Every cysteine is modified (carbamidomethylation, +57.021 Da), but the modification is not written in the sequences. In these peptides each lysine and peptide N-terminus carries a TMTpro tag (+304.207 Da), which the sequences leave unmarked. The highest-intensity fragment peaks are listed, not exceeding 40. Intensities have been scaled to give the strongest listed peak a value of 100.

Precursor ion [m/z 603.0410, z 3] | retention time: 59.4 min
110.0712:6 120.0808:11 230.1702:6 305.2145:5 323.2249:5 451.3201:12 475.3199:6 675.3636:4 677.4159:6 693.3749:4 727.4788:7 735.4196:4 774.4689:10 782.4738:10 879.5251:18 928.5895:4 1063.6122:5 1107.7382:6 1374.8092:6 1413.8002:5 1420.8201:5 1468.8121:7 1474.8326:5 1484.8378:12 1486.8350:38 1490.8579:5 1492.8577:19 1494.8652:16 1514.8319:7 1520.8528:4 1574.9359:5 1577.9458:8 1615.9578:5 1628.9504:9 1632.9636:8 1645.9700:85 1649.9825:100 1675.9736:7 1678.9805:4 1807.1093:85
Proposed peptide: GLLRPSPPFSK (confidence 90%)
Modified residues: only the fixed ones
Chemical formula: C72[13C]14H141N17[15N]4O20
Cleavages seen: 5 of 10
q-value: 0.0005
Protein match: Amine oxidase (Ppox, D3ZVN7)
Protein's organism: Rattus norvegicus
Observed mass: 1806.101 Da
Peak labels: {"prec": 1807.1093, "y5": 879.5251, "y1": 451.3201, "immonium F": 120.0808, "y4": 782.4738, "b4-NH3": 727.4788, "b2": 475.3199, "whole tag": 305.2145, "y7": 1063.6122, "b6": 928.5895}

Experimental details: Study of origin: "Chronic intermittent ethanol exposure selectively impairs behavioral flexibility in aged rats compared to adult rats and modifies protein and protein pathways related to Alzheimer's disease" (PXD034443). The sample was prepared from Rattus norvegicus. Experimental condition: material: hippocampus; time: aged (70 weeks old at start); tmt mix: ethanol gavage and water gavage rats; fraction: 1. Cleaved with trypsin. These spectra were measured on Q Exactive HF.